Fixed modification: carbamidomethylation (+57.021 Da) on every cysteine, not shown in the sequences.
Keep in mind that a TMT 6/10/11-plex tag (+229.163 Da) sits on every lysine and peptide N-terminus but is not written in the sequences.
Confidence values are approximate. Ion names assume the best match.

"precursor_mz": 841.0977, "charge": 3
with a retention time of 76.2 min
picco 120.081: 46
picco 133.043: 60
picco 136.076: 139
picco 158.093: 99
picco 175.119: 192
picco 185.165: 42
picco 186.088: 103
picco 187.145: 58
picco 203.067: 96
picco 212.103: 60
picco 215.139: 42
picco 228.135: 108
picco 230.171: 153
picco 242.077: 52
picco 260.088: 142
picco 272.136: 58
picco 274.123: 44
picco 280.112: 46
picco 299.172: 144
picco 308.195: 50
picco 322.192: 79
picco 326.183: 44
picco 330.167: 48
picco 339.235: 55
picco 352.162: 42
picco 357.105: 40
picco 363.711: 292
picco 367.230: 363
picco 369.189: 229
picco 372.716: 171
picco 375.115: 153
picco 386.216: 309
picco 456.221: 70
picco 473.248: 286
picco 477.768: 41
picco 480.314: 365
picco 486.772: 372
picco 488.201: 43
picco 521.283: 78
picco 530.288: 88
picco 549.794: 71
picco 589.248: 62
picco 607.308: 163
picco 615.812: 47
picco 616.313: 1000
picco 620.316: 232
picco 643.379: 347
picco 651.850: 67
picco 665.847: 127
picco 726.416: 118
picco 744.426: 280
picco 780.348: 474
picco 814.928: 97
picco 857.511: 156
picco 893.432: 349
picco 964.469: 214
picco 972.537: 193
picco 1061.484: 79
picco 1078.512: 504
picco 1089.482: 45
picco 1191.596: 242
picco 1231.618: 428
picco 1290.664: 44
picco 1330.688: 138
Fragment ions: Imm-F = 120.081 | Imm-C(cam) = 133.043 | Imm-Y = 136.076 | y1-NH3 = 158.093 | y1 = 175.119 | internal-NA = 186.088 | internal-TL-CO = 187.145 | internal-DS = 203.067 | internal-PN = 212.103 | internal-TL = 215.139 | internal-IN = 228.135 | tag ion = 230.171 | internal-DSG-H2O = 242.077 | internal-DSG = 260.088 | y2-NH3 = 272.136 | internal-LC = 274.123 | internal-INA = 299.172 | b3++ = 322.192 | internal-TLD = 330.167 | a1 = 339.235 | b4-H2O++ = 363.711 | b1 = 367.230 | y3-NH3 = 369.189 | b4++ = 372.716 | internal-DSGD = 375.115 | y3 = 386.216 | y4-NH3 = 456.221 | y4 = 473.248 | b6-H2O++ = 477.768 | b2 = 480.314 | b6++ = 486.772 | b7-H2O++ = 521.283 | b7++ = 530.288 | b8-H2O++ = 549.794 | b9-H2O++ = 607.308 | b9++ = 616.313 | y5 = 620.316 | b3 = 643.379 | b10++ = 665.847 | b4-H2O = 726.416 | b4 = 744.426 | y6 = 780.348 | b13++ = 814.928 | b5 = 857.511 | y7 = 893.432 | y8 = 964.469 | b6 = 972.537 | y9-NH3 = 1061.484 | y9 = 1078.512 | y10 = 1191.596 | b9 = 1231.618 | y11 = 1290.664 | b10 = 1330.688
Hits: {"HLYTLDSGDVINALCFSPNR": 0.99}
Theoretical neutral mass: 2520.2634 Da | Precursor mass error: +3.1 ppm | Matched intensity: 95% | Cleavages seen: 17 of 19 | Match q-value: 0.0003

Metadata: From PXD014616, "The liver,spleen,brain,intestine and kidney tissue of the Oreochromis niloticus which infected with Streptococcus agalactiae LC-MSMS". The origin of the sample is Oreochromis niloticus niloticus. Recorded for this sample: fraction: 5. Enzyme: trypsin. Acquisition: HCD on Q Exactive.